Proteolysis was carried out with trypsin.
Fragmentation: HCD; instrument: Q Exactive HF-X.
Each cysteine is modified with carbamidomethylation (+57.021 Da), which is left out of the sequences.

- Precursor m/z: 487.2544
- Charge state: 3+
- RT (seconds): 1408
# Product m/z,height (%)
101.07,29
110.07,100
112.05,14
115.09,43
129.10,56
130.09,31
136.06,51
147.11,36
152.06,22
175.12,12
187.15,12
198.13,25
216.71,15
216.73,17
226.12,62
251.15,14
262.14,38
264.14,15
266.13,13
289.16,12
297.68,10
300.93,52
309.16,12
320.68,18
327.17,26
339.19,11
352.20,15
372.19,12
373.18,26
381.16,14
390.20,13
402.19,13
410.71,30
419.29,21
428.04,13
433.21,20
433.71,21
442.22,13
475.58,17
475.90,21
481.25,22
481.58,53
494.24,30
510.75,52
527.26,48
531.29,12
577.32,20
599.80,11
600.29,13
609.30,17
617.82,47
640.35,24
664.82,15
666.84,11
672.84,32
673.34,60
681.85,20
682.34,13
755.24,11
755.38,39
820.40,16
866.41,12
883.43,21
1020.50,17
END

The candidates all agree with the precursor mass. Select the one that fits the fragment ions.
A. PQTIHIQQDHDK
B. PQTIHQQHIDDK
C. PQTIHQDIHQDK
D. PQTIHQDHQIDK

C; PQTIHQDIHQDK.

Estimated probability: 99%
Fragment assignments: {"110.07": "imm(H)", "226.12": "b2", "673.34": "y11-NH3^2+", "129.10": "y1-H2O", "481.58": "p-NH3^3+", "510.75": "y8^2+", "527.26": "y4", "617.82": "y10^2+", "755.38": "y6", "262.14": "y2", "147.11": "y1", "672.84": "y11-H2O^2+", "130.09": "y1-NH3", "494.24": "internal IHQD", "410.71": "b7^2+", "101.07": "imm(Q)", "327.17": "b3", "373.18": "y3-NH3", "198.13": "a2", "640.35": "y5", "481.25": "p-H2O^3+", "883.43": "y7", "433.71": "y7-NH3^2+", "433.21": "y7-H2O^2+", "577.32": "b5", "681.85": "y11^2+", "320.68": "y5^2+", "1020.50": "y8", "609.30": "y10-NH3^2+", "820.40": "b7", "352.20": "internal TIH", "264.14": "y4^2+", "251.15": "internal IH", "381.16": "internal HQD", "390.20": "y3", "266.13": "internal HQ", "442.22": "y7^2+", "402.19": "b7-NH3^2+", "866.41": "y7-NH3", "289.16": "b5^2+", "309.16": "b3-H2O", "372.19": "y3-H2O", "599.80": "b10^2+"}